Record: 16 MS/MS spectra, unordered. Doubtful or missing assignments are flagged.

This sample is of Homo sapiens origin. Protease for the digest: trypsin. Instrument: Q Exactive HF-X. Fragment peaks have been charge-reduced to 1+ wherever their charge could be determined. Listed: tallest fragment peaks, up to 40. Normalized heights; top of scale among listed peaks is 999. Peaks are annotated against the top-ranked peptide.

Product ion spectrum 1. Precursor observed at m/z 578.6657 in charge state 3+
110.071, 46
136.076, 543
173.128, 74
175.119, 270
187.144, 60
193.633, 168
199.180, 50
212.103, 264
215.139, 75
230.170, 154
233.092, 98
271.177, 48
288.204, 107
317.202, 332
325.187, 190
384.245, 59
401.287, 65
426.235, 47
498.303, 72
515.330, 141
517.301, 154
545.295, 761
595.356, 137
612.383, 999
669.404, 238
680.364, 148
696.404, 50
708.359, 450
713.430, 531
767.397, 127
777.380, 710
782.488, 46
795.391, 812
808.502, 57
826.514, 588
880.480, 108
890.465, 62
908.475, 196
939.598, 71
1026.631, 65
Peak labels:
- 175.119: y1 +R
- 288.204: y2 +L
- 401.287: y3 +I
- 515.330: y4 +N
- 612.383: y5 +P
- 713.430: y6 +T
- 826.514: y7 +I
- 939.598: y8 +I
- 1026.631: y9 +S
- 595.356: y10^2+ +Y
- 317.202: b1 +(tmt)-S
- 545.295: b3 +PM
- 708.359: b4 +Y
- 795.391: b5 +S
- 908.475: b6 +I
- 271.177: y2-NH3
- 498.303: y4-NH3
- 696.404: y6-NH3
- 808.502: y7-H2O
- 777.380: b5-H2O
- 890.465: b6-H2O
- 517.301: a3
- 680.364: a4
- 767.397: a5
- 880.480: a6
- 187.144: int(IT-CO)
- 212.103: int(PN)
- 215.139: int(IT)
- 325.187: int(PNI)
- 426.235: int(ITPN)
- 136.076: Imm-Y
- 230.170: tag ion
Ranked matches:
1) (tmt)-SPMYSIITPNILR | almost certain, 99%
Source protein: Complement C3 (C3, P01024)
Neutral mass: 1732.975 Da

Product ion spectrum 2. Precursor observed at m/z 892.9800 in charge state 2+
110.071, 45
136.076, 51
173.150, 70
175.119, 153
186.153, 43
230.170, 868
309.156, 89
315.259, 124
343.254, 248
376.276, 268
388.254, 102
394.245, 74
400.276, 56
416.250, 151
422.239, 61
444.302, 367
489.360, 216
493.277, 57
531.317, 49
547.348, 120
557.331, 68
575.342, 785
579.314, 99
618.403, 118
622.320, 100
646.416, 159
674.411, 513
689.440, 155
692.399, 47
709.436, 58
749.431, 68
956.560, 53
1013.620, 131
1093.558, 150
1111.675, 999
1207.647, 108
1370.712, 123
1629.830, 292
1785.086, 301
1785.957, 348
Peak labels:
- 175.119: y1 +R
- 749.431: y6
- 416.250: b1 +(tmt)-W
- 579.314: b2 +Y
- 692.399: b3 +L
- 1093.558: b7
- 388.254: a1
- 136.076: Imm-Y
- 230.170: tag ion
Ranked matches:
1) (tmt)-WYLTNEGIQYLR | highly likely, 85%
Source protein: Small ribosomal subunit protein eS10 (RPS10, P46783)
Neutral mass: 1783.945 Da

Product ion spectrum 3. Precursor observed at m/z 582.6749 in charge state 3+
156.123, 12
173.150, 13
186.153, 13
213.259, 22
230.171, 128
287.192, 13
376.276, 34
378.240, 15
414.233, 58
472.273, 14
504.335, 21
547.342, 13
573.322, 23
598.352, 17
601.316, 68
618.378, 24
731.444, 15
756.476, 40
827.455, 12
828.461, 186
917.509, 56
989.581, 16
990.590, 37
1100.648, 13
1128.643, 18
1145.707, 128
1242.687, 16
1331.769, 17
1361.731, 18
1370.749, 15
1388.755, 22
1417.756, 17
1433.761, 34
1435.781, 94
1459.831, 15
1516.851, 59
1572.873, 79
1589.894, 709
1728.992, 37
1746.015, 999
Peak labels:
- 376.276: y1 +K(tmt)
- 504.335: y3 +GA
- 618.378: y4 +N
- 1145.707: y7 +P(ox)GK(tmt)
- 1331.769: y9 +GE
- 1459.831: y11 +GA
- 287.192: b1 +(tmt)-G
- 472.273: b4 +GAG
- 601.316: b5 +E
- 1128.643: b8 +P(ox)GK(tmt)
- 1242.687: b9 +N
- 1370.749: b11 +GA
- 573.322: a5
- 1100.648: a8
- 1746.015: precursor
- 230.171: tag ion
Ranked matches:
1) (tmt)-GGAGEP(ox)GK(tmt)NGAK(tmt) | about even, 40%
Neutral mass: 1745.003 Da

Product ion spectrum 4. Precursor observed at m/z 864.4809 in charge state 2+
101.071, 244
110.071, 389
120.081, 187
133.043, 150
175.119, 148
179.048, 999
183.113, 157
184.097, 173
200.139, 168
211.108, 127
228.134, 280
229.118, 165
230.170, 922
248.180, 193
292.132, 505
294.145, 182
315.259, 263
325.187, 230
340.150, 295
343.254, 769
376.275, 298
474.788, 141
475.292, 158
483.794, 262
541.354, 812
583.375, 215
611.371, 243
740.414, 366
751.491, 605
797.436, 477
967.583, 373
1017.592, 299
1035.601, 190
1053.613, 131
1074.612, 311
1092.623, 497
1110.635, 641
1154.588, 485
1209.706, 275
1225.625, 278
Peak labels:
- 179.048: y1 +C(cam)
- 292.132: y2 +I
- 343.254: b1 +(tmt)-I
- 541.354: b3 +PT
- 751.491: b5 +PL
- 1053.613: b8 +NTS
- 1110.635: b9 +G
- 1209.706: b10 +V
- 1035.601: b8-H2O
- 1092.623: b9-H2O
- 315.259: a1
- 200.139: int(LN-CO)
- 228.134: int(LN)
- 325.187: int(PLN)
- 101.071: Imm-Q
- 133.043: Imm-C(cam)
- 230.170: tag ion
Ranked matches:
1) (tmt)-IPTPLNTSGVQVIC(cam) | almost certain, 99%
Source protein: AP-2 complex subunit mu (AP2M1, Q96CW1)
Neutral mass: 1726.947 Da

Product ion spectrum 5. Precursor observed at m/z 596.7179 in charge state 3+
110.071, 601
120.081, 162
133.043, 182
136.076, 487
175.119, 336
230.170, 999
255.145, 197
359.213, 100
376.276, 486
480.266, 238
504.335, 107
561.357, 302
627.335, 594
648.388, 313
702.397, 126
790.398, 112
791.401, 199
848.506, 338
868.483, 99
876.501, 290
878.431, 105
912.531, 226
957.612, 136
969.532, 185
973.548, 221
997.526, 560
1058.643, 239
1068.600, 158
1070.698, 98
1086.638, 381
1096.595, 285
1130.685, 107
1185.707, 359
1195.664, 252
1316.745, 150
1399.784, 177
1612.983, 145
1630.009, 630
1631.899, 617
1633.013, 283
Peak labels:
- 376.276: y1 +K(tmt)
- 359.213: b1 +(tmt)-E
- 957.612: b4 +QIK(tmt)
- 1070.698: b5 +L
- 230.170: tag ion
Ranked matches:
1) (tmt)-EQIK(tmt)LLNNK(tmt) with an M+1 precursor | more likely than not, 65%
Neutral mass: 1787.132 Da (M+1 peak)

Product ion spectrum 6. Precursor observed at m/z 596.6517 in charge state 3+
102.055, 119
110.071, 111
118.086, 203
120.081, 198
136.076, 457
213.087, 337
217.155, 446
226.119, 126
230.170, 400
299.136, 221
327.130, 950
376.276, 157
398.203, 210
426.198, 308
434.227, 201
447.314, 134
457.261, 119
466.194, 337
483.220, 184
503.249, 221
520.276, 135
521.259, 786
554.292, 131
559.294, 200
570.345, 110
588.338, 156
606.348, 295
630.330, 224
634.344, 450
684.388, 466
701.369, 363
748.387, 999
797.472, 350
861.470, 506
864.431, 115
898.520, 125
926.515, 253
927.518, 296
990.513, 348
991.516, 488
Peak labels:
- 118.086: y1 +V
- 217.155: y2 +V
- 434.227: b2 +(tmt)-GM(ox)
- 521.259: b3 +S
- 634.344: b4 +L
- 748.387: b5 +N
- 861.470: b6 +L
- 990.513: b7 +E
- 457.261: b3-CH4SO
- 503.249: b3-H2O
- 570.345: b4-CH4SO
- 684.388: b5-CH4SO
- 797.472: b6-CH4SO
- 926.515: b7-CH4SO
- 606.348: a4
- 327.130: int(PDN)
- 426.198: int(PDNV)
- 483.220: int(PDNVG)
- 102.055: Imm-E
- 230.170: tag ion
- 927.518: b7-CH4SO isotope
Ranked matches:
1) (tmt)-GM(ox)SLNLEPDNVGVVV | almost certain, 99%
Source protein: ATP synthase F(1) complex subunit alpha, mitochondrial (ATP5F1A, P25705)
Neutral mass: 1786.933 Da

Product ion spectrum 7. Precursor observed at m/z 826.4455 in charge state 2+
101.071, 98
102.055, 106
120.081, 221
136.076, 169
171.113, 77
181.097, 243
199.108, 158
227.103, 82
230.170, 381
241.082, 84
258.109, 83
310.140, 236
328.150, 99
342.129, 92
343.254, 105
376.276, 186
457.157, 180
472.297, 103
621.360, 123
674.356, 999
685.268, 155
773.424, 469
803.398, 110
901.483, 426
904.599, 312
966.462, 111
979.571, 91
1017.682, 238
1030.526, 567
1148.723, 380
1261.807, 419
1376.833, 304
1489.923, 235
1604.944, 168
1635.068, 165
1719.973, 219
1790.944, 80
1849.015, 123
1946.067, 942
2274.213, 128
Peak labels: no assignments
Ranked matches: unknown
Neutral mass: 1650.876 Da

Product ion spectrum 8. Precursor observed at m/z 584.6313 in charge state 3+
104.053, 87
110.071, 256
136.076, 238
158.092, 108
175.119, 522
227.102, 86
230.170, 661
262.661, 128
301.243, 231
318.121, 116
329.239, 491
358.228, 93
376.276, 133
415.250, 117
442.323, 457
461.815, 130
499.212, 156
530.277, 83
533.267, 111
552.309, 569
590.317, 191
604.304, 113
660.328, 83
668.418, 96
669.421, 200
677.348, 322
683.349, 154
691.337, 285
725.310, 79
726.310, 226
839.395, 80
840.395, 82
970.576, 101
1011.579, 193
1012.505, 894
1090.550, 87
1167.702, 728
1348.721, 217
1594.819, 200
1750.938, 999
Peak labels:
- 175.119: y1 +R
- 533.267: y5
- 604.304: y6 +A
- 691.337: y7 +S
- 590.317: b3 +(tmt)-MTQ
- 677.348: b4 +S
- 158.092: y1-NH3
- 660.328: b4-NH3
- 104.053: Imm-M
- 230.170: tag ion
Ranked matches:
1) (tmt)-MTQSPSSLSASVGDR | highly likely, 90%
Neutral mass: 1750.872 Da

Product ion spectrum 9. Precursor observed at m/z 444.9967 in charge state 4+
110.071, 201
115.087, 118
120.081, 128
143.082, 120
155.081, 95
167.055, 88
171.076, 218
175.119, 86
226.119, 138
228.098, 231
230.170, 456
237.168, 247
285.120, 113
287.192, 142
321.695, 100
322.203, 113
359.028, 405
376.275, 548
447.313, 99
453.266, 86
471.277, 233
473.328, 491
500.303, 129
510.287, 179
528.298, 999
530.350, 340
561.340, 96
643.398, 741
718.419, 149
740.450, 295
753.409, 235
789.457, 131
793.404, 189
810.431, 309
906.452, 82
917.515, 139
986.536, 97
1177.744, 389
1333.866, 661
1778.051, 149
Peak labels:
- 376.275: y1 +K(tmt)
- 473.328: y2 +P
- 237.168: y2^2+
- 530.350: y3 +G
- 643.398: y4 +P(ox)
- 322.203: y4^2+
- 740.450: y5 +P
- 287.192: b1 +(tmt)-G
- 471.277: b3 +PS
- 528.298: b4 +G
- 753.409: b6 +PQ
- 810.431: b7 +G
- 453.266: b3-H2O
- 510.287: b4-H2O
- 793.404: b7-NH3
- 906.452: b8-NH3
- 500.303: a4
- 143.082: int(GP(ox)-CO)
- 155.081: int(GP)
- 171.076: int(GP(ox))
- 226.119: int(PQ)
- 228.098: int(GP(ox)G)
- 285.120: int(GP(ox)GG)
- 230.170: tag ion
Ranked matches:
1) (tmt)-GPSGPQGP(ox)GGPP(ox)GPK(tmt) | more likely than not, 70%
Neutral mass: 1775.958 Da

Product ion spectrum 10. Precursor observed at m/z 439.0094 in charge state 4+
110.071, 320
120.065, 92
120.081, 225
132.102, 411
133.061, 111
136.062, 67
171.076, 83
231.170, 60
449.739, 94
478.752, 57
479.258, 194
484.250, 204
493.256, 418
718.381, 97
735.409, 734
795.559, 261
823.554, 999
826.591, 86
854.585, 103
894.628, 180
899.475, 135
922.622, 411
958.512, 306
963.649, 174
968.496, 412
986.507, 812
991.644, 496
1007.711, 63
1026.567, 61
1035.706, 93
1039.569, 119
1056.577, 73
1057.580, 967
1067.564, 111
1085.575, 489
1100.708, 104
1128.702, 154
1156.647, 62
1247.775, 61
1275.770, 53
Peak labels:
- 120.065: y1 +T
- 854.585: b4
- 991.644: b5 +H
- 1128.702: b6 +H
- 1275.770: b7 +F
- 826.591: a4
- 963.649: a5
- 1100.708: a6
- 1247.775: a7
- 110.071: Imm-H
- 120.081: Imm-F
Ranked matches:
1) (tmt)-GK(tmt)PIHHFLGTST | more likely than not, 70%
Neutral mass: 1752.008 Da

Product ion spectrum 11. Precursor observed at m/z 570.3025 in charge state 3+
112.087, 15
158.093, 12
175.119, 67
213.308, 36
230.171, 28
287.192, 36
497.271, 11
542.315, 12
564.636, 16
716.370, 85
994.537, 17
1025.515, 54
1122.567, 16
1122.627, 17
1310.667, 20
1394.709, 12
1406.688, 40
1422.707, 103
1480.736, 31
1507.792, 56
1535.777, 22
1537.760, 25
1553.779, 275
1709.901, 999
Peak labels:
- 175.119: y1 +R
- 716.370: y7
- 1422.707: y14
- 287.192: b1 +(tmt)-G
- 497.271: b8^2+
- 158.093: y1-NH3
- 1025.515: y10-NH3
- 1122.567: y11-NH3
- 112.087: Imm-R-NH3
- 230.171: tag ion
Ranked matches:
1) (tmt)-GP(ox)P(ox)GPP(ox)GRP(ox)GNSGIR | less likely, 35%
Neutral mass: 1707.886 Da

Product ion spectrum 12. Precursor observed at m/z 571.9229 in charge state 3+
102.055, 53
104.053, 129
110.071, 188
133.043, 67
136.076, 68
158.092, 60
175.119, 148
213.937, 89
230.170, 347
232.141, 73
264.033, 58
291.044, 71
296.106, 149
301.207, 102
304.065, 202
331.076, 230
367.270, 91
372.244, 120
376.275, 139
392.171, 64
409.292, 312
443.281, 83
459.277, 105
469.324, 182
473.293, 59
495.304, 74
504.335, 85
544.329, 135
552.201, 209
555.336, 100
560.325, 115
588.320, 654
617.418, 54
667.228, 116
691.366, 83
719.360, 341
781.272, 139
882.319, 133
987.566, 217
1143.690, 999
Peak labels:
- 175.119: y1 +R
- 232.141: y2 +G
- 392.171: y3 +C(cam)
- 552.201: y4 +C(cam)
- 667.228: y5 +N(deam)
- 781.272: y6 +N
- 882.319: y7 +T
- 301.207: b1 +(tmt)-A
- 372.244: b2 +A
- 459.277: b3 +S
- 588.320: b4 +E
- 719.360: b5 +M
- 158.092: y1-NH3
- 560.325: a4
- 691.366: a5
- 102.055: Imm-E
- 104.053: Imm-M
- 133.043: Imm-C(cam)
- 230.170: tag ion
Ranked matches:
1) (tmt)-AASEMLTNN(deam)C(cam)C(cam)GR | almost certain, 98%
Source protein: Transmembrane protease serine 11B (TMPRSS11B, Q86T26)
Neutral mass: 1712.747 Da

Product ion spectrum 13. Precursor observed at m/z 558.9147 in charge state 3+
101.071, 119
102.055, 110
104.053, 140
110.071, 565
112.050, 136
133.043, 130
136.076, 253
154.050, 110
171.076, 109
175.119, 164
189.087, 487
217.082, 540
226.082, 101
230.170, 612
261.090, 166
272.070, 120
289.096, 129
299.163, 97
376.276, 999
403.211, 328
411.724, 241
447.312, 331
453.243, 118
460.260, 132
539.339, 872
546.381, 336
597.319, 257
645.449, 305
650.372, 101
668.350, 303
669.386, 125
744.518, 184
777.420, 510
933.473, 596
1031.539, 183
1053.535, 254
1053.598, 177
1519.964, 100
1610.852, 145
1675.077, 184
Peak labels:
- 376.276: y1 +K(tmt)
- 539.339: y2 +Y
- 217.082: b2 +SE
- 650.372: y3-H2O
- 189.087: a2
- 101.071: Imm-Q
- 102.055: Imm-E
- 104.053: Imm-M
- 133.043: Imm-C(cam)
- 136.076: Imm-Y
- 230.170: tag ion
Ranked matches:
1) SEMEC(cam)QNQEYK(tmt) | more likely than not, 75%
Neutral mass: 1673.722 Da

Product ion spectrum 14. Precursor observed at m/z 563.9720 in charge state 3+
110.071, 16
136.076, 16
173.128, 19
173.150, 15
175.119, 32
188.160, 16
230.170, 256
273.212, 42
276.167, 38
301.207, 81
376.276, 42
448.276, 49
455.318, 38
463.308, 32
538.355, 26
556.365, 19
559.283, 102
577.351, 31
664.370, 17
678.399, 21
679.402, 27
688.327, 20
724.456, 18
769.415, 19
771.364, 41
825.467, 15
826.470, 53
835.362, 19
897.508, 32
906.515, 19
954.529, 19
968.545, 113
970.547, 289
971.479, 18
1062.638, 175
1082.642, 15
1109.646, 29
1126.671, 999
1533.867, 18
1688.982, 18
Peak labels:
- 175.119: y1 +R
- 276.167: y2 +T
- 559.283: y5 +PGE
- 688.327: y6 +E
- 835.362: y7 +M(ox)
- 455.318: b2 +K(tmt)P
- 556.365: b3 +T
- 771.364: y7-CH4SO
- 971.479: y9-CH4SO
- 538.355: b3-H2O
- 724.456: b5-H2O
- 230.170: tag ion
Ranked matches:
1) K(tmt)PTVSIM(ox)EPGETR | highly likely, 85%
Source protein: Tripartite motif-containing protein 29 (TRIM29, Q14134)
Neutral mass: 1688.894 Da

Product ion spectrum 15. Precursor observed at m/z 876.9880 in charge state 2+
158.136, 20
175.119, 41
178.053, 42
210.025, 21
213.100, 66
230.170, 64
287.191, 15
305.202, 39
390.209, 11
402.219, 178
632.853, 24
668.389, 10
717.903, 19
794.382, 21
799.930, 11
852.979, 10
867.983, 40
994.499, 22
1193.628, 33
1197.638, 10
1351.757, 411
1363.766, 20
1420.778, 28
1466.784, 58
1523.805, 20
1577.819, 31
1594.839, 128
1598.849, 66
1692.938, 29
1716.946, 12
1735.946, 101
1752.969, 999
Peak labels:
- 175.119: y1 +R
- 390.209: y4 +AGS
- 794.382: y8
- 994.499: y10 +SI
- 1351.757: y11 +K(tmt)
- 1466.784: y12 +N(deam)
- 287.191: b1 +(tmt)-G
- 402.219: b2 +N(deam)
- 632.853: b8^2+
- 1363.766: b9 +V
- 717.903: b10^2+ +A
- 867.983: precursor-H2O^2+
- 1752.969: precursor
- 230.170: tag ion
Ranked matches:
1) (tmt)-GN(deam)K(tmt)SISMSVAGSR | almost certain, 99%
Source protein: Keratin, type II cytoskeletal 4 (KRT4, P19013)
Neutral mass: 1751.961 Da

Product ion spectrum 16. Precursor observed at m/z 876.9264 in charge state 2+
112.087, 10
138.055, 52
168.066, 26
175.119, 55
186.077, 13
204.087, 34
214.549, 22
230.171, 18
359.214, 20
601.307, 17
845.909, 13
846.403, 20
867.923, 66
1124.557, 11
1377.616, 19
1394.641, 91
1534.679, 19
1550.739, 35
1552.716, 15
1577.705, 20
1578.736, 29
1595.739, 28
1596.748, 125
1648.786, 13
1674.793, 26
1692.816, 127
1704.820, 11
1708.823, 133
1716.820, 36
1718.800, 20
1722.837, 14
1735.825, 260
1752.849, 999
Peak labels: no assignments
Ranked matches: unidentified
Neutral mass: 1751.838 Da